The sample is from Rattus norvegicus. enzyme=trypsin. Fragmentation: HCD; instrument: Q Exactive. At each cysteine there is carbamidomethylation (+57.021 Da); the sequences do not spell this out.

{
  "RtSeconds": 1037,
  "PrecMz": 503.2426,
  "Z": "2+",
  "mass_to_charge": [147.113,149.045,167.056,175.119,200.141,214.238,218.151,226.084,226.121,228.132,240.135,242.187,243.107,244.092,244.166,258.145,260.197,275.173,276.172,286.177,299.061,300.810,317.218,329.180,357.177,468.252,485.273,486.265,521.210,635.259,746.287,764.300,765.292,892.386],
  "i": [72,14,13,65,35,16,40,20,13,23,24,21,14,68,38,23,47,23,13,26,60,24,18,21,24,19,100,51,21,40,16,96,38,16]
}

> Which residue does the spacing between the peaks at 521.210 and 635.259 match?
A residue mass of 114.043, that of asparagine (N), matches the observed gap of 114.049.

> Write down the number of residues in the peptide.
8 amino acid residues.

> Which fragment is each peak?
y1	175.119
b2	242.187
b4-NH3	468.252
b4	485.273
y4	521.210
y5	635.259
y6-H2O	746.287
y6	764.300
y7	892.386

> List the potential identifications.
#1 IKENGECR	99%

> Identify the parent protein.
Major urinary protein (P02761), residues 77 to 84 (not unique: other genes encoding it, 9).

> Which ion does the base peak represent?
m/z 485.273 = b4; the first 4 residues (IKEN), charge 1+.